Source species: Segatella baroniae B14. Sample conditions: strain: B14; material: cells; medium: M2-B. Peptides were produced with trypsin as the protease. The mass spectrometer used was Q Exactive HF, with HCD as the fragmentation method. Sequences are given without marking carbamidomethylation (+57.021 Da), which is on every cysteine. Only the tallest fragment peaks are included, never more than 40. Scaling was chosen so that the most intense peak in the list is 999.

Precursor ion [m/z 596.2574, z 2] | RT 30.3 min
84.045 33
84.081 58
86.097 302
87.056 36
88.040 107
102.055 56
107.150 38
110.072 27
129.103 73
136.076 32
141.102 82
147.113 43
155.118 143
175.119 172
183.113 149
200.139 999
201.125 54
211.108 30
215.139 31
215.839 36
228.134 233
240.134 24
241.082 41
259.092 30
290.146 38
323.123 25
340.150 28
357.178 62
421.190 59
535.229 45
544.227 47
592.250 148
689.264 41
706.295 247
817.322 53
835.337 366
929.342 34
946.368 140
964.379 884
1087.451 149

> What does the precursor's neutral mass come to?
Take the m/z, subtract 1.00728, multiply what remains by 2, and you get 1190.500 Da.

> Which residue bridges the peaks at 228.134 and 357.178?
Between the peaks lies a gap of 129.044, matching glutamate (E), for which the residue mass is 129.043.

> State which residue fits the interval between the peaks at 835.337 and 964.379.
The gap amounts to 129.042; the matching residue is glutamate (E) at residue mass 129.043.

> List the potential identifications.
NIEENGNMDR (very strong)

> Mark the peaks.
84.045 imm. E-H2O; 86.097 imm. L/I; 87.056 a1; 88.040 imm. D; 102.055 imm. E; 175.119 y1; 200.139 a2; 211.108 b2-NH3; 228.134 b2; 241.082 EE-H2O internal; 259.092 EE internal; 290.146 y2; 340.150 b3-NH3; 357.178 b3; 421.190 y3; 535.229 y4; 592.250 y5; 689.264 y6-NH3; 706.295 y6; 817.322 y7-H2O; 835.337 y7; 946.368 y8-H2O; 964.379 y8

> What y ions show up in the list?
y1, y2, y3, y4, y5, y6, y7 and y8.

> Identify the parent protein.
TonB-dependent siderophore receptor (PBR_0438, D8DUF8), residues 337 to 346.

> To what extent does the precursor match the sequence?
The error is +1.4 ppm, given a calculated m/z of 596.2566.

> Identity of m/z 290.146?
Assignment for m/z 290.146: y2, i.e. the last 2 residues (DR), charge 1+.